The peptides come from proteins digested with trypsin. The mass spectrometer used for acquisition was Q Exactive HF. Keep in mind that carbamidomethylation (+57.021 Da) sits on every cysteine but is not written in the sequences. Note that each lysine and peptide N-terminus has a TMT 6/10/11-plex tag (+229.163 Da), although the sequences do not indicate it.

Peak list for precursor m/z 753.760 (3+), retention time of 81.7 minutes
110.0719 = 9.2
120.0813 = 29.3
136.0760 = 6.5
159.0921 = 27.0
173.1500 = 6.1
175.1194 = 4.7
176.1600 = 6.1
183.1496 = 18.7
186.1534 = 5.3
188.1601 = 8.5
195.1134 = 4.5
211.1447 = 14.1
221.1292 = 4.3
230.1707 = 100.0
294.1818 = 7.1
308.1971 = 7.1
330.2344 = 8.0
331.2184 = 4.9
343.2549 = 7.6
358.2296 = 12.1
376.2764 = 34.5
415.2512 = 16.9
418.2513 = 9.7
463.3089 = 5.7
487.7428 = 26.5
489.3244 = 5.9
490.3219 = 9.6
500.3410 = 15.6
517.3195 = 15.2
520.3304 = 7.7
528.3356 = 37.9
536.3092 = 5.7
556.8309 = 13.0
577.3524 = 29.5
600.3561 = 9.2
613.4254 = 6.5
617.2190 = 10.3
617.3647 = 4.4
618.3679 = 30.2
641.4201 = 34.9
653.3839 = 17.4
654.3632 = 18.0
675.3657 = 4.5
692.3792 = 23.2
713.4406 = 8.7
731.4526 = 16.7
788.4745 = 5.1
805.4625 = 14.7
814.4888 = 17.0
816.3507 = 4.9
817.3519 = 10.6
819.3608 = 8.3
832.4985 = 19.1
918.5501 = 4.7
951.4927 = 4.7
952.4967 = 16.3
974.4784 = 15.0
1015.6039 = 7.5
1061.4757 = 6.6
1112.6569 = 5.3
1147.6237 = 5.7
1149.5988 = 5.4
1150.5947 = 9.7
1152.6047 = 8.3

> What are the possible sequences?
TSVTLTWEPPLLDGGSK
How sure: very high, 99%
Runners-up: none in contention

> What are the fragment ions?
y1	376.2764
y2	463.3089
y3	520.3304
y4	577.3524
y5	692.3792
y6	805.4625
y7	918.5501
y8	1015.6039
y9	1112.6569
y9++	556.8309
b1	331.2184
b2	418.2513
b3	517.3195
b4	618.3679
b5	731.4526
b6	832.4985
b8	1147.6237
b4-H2O	600.3561
b5-H2O	713.4406
b6-H2O	814.4888
a3	489.3244
int(PPL)	308.1971
int(PPLLD)	536.3092
imm. W	159.0921
tag ion	230.1707

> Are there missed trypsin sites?
It has none.